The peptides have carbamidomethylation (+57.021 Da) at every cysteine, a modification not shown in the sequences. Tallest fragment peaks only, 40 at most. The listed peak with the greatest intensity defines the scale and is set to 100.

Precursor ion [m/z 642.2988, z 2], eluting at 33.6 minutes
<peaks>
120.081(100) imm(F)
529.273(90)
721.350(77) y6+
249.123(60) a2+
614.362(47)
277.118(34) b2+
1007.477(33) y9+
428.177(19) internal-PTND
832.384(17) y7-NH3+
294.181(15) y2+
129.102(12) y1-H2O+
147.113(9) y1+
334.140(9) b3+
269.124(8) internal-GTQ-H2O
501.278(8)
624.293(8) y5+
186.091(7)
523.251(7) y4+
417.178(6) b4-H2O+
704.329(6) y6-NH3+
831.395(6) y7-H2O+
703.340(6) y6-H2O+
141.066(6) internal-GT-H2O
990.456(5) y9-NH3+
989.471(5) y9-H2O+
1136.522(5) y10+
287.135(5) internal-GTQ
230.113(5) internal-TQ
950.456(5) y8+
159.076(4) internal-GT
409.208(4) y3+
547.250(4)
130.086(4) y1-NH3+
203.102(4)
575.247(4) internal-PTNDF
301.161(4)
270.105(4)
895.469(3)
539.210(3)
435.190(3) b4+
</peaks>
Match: FEGTQPTNDFK (99%)
Formula: C57H82N14O20
Monoisotopic mass: 1282.5830 Da
Explained intensity: 74%
Backbone bonds with an ion: 10 of 10
Protein match: Maltose/maltodextrin transport system permease protein (Ferpe_0983, H9UC50)
Position in protein: 125-135
Protein's organism: Fervidobacterium pennivorans
Observed mass: 1282.583 Da

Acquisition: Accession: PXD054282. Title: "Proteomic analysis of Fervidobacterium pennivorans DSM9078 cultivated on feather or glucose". organism=Fervidobacterium pennivorans DSM 9078. Experimental condition: strain: DSM 9078; genome: CP003260. For digestion, trypsin was used. Note that the instrument was Orbitrap Exploris 480.